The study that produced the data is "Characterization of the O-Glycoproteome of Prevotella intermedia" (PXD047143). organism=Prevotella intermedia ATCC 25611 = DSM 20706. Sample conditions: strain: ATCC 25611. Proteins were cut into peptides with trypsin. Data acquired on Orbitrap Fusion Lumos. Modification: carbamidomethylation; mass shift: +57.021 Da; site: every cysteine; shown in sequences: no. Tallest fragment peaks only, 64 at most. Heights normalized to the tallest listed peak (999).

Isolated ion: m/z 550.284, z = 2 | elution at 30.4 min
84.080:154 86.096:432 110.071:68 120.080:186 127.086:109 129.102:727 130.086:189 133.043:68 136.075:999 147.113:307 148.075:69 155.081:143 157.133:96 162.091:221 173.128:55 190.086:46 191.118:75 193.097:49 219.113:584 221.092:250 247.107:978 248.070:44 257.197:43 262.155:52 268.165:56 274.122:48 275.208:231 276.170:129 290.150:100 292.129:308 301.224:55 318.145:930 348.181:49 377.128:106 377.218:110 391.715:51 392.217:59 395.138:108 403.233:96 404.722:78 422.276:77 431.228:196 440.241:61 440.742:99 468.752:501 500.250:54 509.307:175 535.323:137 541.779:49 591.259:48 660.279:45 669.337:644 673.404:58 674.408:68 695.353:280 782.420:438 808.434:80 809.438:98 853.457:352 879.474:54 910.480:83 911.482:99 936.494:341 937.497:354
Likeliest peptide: unidentified
Neutral mass: 1098.553 Da